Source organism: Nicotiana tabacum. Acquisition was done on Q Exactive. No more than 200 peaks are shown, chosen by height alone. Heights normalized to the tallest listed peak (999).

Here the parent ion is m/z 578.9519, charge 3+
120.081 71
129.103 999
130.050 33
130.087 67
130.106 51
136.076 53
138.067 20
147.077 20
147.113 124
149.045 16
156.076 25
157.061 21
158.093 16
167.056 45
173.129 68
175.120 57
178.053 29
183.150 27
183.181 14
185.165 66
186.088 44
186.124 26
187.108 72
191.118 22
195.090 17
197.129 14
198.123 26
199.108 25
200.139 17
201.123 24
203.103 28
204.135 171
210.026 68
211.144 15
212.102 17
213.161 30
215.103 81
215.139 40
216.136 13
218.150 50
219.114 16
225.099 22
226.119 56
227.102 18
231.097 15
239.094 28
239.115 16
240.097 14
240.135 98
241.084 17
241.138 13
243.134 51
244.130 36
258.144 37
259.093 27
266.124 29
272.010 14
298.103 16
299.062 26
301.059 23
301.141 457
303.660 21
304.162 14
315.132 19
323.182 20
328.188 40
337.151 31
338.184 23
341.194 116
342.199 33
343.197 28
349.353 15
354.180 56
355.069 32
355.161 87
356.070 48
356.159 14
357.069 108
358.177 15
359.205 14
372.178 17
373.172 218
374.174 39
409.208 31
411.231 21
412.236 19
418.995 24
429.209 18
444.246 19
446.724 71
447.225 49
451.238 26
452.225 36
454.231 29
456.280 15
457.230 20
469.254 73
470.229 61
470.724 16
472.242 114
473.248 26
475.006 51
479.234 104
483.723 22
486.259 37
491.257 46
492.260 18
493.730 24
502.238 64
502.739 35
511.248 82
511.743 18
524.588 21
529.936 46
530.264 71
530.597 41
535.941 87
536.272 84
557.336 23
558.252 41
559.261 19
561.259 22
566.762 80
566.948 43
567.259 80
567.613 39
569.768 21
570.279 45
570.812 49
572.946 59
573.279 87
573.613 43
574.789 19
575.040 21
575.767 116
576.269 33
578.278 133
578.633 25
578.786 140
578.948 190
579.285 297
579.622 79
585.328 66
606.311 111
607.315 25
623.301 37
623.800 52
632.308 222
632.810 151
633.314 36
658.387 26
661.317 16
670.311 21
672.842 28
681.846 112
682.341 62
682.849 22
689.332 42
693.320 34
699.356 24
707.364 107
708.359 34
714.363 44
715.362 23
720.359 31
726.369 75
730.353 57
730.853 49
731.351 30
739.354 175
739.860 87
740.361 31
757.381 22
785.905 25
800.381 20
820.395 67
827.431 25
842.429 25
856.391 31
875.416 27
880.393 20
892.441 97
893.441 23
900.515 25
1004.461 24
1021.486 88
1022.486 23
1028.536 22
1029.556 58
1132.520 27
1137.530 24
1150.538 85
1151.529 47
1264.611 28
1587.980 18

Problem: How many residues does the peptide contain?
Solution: Length: 15 residues.

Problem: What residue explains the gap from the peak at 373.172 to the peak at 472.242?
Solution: A residue mass of 99.068, that of valine (V), matches the observed gap of 99.070.

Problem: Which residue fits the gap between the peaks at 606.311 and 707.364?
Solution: A residue mass of 101.048, that of threonine (T), matches the observed gap of 101.053.

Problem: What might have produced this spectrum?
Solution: [+42.0106]-SKDVIEEGQTHQHGK
Probability: 98%

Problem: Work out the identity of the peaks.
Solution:
y1-H2O	129.103
b1	130.050
y1-NH3	130.087
y1-H2O isotope	130.106
y1	147.113
int GQ-CO	158.093
int VI-CO	185.165
int GQ	186.088
y2-H2O	186.124
y2-NH3	187.108
int HG	195.090
y2	204.135
int VI	213.161
int DV	215.103
int IE-CO	215.139
int KD-CO	216.136
int EE-CO	231.097
int TH	239.115
b2-H2O	240.135
int EE-H2O	241.084
b2-H2O isotope	241.138
int IE	243.134
int KD	244.130
b2	258.144
int EE	259.093
int HQ	266.124
y5++	303.660
y5++ isotope	304.162
int EGQ	315.132
y3-H2O	323.182
int DVI	328.188
y3	341.194
int VIE	342.199
int KDV	343.197
y6++	354.180
b3-H2O	355.161
b3-H2O isotope	356.159
int IEE	372.178
b3	373.172
b3 isotope	374.174
y7-H2O++	409.208
a4	444.246
y8++	446.724
y8++ isotope	447.225
y4-H2O	451.238
y4-NH3	452.225
b4-H2O	454.231
int KDVI	456.280
int DVIE	457.230
y4	469.254
b4	472.242
b4 isotope	473.248
y9-H2O++	502.238
y9-H2O++ isotope	502.739
y9++	511.248
y9++ isotope	511.743
y14+++	535.941
y14+++ isotope	536.272
a5	557.336
y10-H2O++	566.762
y10-NH3++	567.259
p-H2O+++	572.946
p-NH3+++	573.279
p-NH3+++ isotope	573.613
y10++	575.767
y10++ isotope	576.269
p+++	578.948
p+++ isotope	579.285
p+++ 2nd isotope	579.622
b5	585.328
y5	606.311
y5 isotope	607.315
y11-H2O++	623.301
y11-NH3++	623.800
y11++	632.308
y11++ isotope	632.810
y11++ 2nd isotope	633.314
y12-H2O++	672.842
y12++	681.846
y12++ isotope	682.341
y12++ 2nd isotope	682.849
y6	707.364
y6 isotope	708.359
b6	714.363
b6 isotope	715.362
y13-H2O++	730.353
y13-H2O++ isotope	730.853
y13-H2O++ 2nd isotope	731.351
y13++	739.354
y13++ isotope	739.860
y13++ 2nd isotope	740.361
y8-NH3	875.416
y8	892.441
y8 isotope	893.441
y9-NH3	1004.461
y9	1021.486
y9 isotope	1022.486
y10-H2O	1132.520
y10	1150.538
y10 isotope	1151.529